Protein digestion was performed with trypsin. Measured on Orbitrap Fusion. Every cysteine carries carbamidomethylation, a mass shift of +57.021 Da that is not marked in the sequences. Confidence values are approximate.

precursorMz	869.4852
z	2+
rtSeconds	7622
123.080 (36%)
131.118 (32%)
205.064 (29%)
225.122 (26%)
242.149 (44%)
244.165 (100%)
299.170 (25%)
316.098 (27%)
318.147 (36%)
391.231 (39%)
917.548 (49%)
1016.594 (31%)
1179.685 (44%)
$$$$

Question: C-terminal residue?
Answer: K = lysine.

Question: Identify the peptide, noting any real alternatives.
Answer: LQGM(+15.99)IYVVSQVLFPK
Estimated probability: 99%

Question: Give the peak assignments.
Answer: 205.064 int GM(+15.99), 225.122 b2-NH3, 242.149 b2, 244.165 y2, 299.170 b3, 318.147 int GM(+15.99)I, 391.231 y3, 917.548 y8, 1016.594 y9, 1179.685 y10